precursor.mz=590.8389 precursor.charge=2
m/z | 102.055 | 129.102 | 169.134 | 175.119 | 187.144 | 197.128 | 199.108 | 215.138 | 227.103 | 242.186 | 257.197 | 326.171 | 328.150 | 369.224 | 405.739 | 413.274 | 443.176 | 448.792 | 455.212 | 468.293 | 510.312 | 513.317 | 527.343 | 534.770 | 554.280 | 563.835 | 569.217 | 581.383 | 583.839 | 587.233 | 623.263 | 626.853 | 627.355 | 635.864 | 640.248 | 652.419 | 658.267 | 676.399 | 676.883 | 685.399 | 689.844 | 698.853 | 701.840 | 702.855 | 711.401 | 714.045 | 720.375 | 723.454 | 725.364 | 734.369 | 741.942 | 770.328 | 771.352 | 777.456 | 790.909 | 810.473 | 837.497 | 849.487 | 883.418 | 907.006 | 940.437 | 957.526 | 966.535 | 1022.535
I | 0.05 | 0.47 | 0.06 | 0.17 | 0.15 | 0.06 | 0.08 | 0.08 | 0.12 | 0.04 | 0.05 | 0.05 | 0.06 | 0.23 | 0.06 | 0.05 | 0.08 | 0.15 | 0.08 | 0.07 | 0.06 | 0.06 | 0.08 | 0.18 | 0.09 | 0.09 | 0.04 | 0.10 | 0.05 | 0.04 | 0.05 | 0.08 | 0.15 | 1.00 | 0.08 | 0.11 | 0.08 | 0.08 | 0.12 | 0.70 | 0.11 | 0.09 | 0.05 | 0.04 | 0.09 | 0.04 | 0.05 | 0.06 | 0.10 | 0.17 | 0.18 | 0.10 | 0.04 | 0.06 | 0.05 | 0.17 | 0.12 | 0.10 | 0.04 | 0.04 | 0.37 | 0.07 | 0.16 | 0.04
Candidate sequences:
#1 TLENAALVPPR	99%
Modified residues: none | Precursor error: +1.8 ppm | Explained intensity: 18% | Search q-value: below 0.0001 | Observed mass: 1179.663 Da | Order not fixed by the main ion series: T1-L2
Fragment ions: 102.055 = imm(E), 175.119 = y1, 187.144 = a2, 197.128 = b2-H2O, 215.138 = b2, 326.171 = b3-H2O, 369.224 = y3, 468.293 = y4, 581.383 = y5, 652.419 = y6, 723.454 = y7, 837.497 = y8, 966.535 = y9

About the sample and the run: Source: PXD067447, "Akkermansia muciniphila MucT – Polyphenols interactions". Sample origin: Akkermansia muciniphila ATCC BAA-835. The sample: strain: MucT (ATCC BAA-835); material: cells; medium: basal medium; treatment: vehicle control; time: 21 h. The proteins underwent trypsin digestion. Data were collected with HCD fragmentation on Orbitrap Exploris 480.